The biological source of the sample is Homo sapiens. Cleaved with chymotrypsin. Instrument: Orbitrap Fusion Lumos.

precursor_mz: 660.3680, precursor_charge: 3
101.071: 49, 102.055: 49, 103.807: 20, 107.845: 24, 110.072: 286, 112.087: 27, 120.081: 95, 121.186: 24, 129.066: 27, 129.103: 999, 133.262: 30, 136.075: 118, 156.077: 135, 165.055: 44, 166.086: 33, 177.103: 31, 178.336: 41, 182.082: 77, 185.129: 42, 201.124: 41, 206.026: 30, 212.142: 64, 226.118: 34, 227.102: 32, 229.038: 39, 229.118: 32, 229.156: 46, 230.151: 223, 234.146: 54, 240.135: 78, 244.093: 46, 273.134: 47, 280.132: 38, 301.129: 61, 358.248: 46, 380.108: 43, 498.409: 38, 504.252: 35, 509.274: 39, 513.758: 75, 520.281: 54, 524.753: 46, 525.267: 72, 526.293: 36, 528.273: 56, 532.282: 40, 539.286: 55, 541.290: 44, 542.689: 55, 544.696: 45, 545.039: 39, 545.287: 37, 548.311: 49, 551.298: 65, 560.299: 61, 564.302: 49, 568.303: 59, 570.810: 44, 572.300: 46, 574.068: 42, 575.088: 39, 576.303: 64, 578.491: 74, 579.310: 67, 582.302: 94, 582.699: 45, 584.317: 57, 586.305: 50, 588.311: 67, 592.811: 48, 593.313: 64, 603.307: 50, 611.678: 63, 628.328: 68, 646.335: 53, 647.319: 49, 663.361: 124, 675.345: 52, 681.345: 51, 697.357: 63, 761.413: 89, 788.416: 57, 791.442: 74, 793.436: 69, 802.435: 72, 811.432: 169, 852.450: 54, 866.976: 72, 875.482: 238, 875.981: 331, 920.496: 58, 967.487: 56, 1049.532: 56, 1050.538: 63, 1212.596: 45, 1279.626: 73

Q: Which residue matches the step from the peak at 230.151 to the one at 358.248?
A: The step is 128.097; lysine (K) has residue mass 128.095 and matches it.

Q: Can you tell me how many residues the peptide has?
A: The peptide is 16 residues long.

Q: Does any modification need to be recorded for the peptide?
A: None to report.

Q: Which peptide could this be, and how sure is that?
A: TKKTKLTEEEKNRLNF (near certain)

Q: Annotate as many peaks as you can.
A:
  166.086 y1
  280.132 y2
  663.361 y5
  791.442 y6
  920.496 y7
  1049.532 y8
  525.267 y8²⁺
  1279.626 y10
  811.432 y13²⁺
  541.290 y13³⁺
  875.482 y14²⁺
  230.151 b2
  358.248 b3
  532.282 y4-NH3
  646.335 y5-NH3
  802.435 y13-H2O²⁺
  866.976 y14-NH3²⁺
  212.142 b2-H2O
  586.305 b10-NH3²⁺
  102.055 immonium E
  112.087 immonium R-NH3
  120.081 immonium F
  875.981 y14²⁺ M+1
  1050.538 y8 M+1